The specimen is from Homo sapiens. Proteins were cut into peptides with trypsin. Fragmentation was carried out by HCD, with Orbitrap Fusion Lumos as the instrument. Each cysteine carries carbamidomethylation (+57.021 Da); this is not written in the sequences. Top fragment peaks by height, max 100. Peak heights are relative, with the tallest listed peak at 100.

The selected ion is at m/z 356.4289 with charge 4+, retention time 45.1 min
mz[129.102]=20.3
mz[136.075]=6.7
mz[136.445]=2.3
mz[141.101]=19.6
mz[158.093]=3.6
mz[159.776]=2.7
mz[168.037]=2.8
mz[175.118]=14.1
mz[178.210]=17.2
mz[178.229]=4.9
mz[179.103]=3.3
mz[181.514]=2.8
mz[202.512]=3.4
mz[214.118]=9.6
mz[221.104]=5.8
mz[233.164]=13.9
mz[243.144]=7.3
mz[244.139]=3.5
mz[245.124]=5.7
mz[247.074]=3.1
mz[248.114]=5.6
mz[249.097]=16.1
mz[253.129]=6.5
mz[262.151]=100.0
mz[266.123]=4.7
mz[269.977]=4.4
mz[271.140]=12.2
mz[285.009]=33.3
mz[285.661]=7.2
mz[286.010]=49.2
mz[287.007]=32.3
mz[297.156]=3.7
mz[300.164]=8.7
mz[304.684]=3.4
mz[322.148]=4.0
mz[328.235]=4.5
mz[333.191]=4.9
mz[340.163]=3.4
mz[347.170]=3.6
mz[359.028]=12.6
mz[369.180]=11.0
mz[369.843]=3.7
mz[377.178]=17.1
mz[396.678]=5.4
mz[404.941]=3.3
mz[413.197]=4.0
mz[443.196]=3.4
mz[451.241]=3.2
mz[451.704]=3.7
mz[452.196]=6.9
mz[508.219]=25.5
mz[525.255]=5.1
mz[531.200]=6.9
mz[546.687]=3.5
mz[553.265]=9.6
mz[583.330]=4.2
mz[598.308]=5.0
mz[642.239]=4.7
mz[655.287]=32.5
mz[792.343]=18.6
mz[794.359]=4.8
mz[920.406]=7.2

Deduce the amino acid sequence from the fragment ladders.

The precursor ion at m/z 356.4289 carries charge 4+, so its neutral mass is 1421.686 Da.

y ladder, read from the C-terminal end, beginning with water plus a proton (19.018):
y1 175.118: +156.100 = R
y2 262.151: +87.033 = S
y3 377.178: +115.027 = D
y4 508.219: +131.041 = M
y5 655.287: +147.068 = F
y6 792.343: +137.056 = H
y7 920.406: +128.063 = Q
Step from the last y ion to MH+: 502.29 = a gap that this step does not resolve

So far the sequence reads {502.29}QHFMDSR, with masses in place of the unread parts.

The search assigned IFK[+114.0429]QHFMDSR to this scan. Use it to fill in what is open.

502.29 = IFK[+114.0429] (calculated 502.290)
Calculated mass 1421.687 Da; observed 1421.686 Da.

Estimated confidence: 99%
Matched peaks: {"y1-NH3": 158.09, "y1": 175.12, "a2": 233.16, "b3-H2O++": 243.14, "y2-H2O": 244.14, "y2-NH3": 245.12, "internal-MD": 247.07, "y2": 262.15, "internal-QH": 266.12, "y3": 377.18, "y6++": 396.68, "y7-H2O++": 451.70, "y7-NH3++": 452.20, "y4": 508.22, "internal-HFMD": 531.20, "y5": 655.29, "y6": 792.34, "y7": 920.41}